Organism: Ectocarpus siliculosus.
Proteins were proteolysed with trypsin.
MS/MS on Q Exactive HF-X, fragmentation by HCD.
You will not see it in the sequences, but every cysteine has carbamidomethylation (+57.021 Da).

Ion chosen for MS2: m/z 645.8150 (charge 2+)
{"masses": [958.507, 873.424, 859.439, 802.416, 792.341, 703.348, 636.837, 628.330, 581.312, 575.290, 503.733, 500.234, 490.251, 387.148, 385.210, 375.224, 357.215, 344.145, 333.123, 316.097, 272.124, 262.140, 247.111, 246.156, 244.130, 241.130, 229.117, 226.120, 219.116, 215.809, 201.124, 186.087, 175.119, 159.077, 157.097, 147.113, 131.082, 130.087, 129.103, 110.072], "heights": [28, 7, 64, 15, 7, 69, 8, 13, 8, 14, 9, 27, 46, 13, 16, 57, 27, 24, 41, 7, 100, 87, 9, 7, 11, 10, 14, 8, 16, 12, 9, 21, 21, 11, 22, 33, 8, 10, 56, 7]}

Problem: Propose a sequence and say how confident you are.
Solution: GQM[+15.9949]VGVGAGQQSR [0.99]

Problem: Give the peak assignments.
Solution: 175.12: y1 | 186.09: b2 | 316.10: b3-NH3 | 333.12: b3 | 575.29: y5 | 703.35: y7 | 802.42: y8 | 859.44: y9 | 958.51: y10

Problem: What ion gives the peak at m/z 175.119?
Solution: The ion y1 gives the peak at m/z 175.119; it corresponds to the last residue (R), charge 1+.

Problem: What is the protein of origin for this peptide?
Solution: Probable bifunctional purine synthesis protein (Esi_0031_0020, D8LKS8), residues 458 to 470.

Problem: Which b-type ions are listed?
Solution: b2 and b3.

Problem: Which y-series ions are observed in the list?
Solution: y1, y5, y7, y8, y9 and y10.